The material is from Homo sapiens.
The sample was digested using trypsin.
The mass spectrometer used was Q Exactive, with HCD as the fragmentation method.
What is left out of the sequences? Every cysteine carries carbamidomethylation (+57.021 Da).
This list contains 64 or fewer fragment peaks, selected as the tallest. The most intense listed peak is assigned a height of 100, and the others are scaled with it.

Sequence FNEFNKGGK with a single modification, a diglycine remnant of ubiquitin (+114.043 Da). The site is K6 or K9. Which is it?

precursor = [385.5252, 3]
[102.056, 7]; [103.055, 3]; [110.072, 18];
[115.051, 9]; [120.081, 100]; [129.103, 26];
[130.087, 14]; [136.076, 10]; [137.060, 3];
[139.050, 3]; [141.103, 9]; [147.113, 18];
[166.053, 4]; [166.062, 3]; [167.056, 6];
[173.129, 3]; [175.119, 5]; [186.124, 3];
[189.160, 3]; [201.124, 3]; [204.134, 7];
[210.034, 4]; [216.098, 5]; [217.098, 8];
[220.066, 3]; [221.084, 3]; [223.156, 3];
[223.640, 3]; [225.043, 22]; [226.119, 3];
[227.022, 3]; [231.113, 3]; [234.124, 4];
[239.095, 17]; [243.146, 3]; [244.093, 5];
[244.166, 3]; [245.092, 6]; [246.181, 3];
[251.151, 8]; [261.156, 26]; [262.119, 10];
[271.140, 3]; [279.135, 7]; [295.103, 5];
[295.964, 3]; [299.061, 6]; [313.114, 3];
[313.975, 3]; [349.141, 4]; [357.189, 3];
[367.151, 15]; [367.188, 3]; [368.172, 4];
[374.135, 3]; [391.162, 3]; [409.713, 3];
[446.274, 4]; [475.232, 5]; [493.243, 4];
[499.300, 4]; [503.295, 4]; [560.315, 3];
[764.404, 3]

The site of modification is K6; the peptide is FNEFNK[GG]GGK. y1 at 147.113 and y2 at 204.134: consistent with K6, not with K9.

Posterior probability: 99%
Labelled peaks: 120.081 imm(F) | 129.103 y1-H2O | 261.156 y3 | 147.113 y1 | 130.087 y1-NH3 | 262.119 b2 | 204.134 y2 | 102.056 imm(E) | 245.092 b2-NH3 | 503.295 y4 | 234.124 a2 | 391.162 b3 | 764.404 y6 | 243.146 y3-H2O | 186.124 y2-H2O | 357.189 int K[GG]GG | 374.135 b3-NH3